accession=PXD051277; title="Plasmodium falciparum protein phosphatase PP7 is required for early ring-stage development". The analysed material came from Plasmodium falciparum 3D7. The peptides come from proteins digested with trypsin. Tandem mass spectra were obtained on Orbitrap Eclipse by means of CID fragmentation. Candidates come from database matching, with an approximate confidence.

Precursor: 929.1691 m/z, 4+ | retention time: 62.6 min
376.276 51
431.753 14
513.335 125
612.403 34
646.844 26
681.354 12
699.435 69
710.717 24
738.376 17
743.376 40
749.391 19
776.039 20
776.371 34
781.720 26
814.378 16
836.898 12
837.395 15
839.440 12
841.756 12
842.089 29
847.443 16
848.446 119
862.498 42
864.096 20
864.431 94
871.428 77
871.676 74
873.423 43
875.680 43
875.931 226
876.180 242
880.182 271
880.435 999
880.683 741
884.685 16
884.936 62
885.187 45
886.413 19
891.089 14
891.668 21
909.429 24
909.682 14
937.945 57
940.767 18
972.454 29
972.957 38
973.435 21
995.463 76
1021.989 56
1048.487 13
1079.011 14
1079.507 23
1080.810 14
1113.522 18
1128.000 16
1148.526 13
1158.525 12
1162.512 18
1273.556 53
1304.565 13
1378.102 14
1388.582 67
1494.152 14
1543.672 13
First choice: [TMT6plex]-SYQGSQDYDDK[TMT6plex]ES[Phospho]VNS[Phospho]SSQQYSVHK[TMT6plex] - 85%; or [TMT6plex]-SYQGSQDYDDK[TMT6plex]ES[Phospho]VNSSS[Phospho]QQYSVHK[TMT6plex] - 10%; or [TMT6plex]-SYQGSQDYDDK[TMT6plex]ES[Phospho]VNSS[Phospho]SQQYSVHK[TMT6plex] - 5%
Modified residues: a TMT 6/10/11-plex tag on the N-terminus, a TMT 6/10/11-plex tag on K11, phosphorylation on S13, phosphorylation on S16 and a TMT 6/10/11-plex tag on K25 | Monoisotopic mass: 3712.6540 Da | Mass error: -1.8 ppm | Explained intensity: 45% | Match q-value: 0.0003 | Species: Plasmodium falciparum | Precursor neutral mass: 3712.647 Da
Ion assignments for the leading candidate:
376.276: y1
431.753: y5++
513.335: y2
612.403: y3
646.844: y9++
681.354: y10-H3PO4++
699.435: y4
738.376: y11-H3PO4++
776.039: y15+++
776.371: y15+++ 13C
814.378: y16+++
836.898: y12++
837.395: y12++ 13C
862.498: y5
873.423: b11++
880.435: b6
937.945: b12++
972.454: b13-H3PO4++
972.957: b13-H3PO4++ 13C
995.463: b7
1021.989: b14-H3PO4++
1079.011: b15-H3PO4++
1079.507: b15-H3PO4++ 13C
1128.000: b15++
1158.525: b8
1162.512: b16-H3PO4++
1273.556: b9
1388.582: b10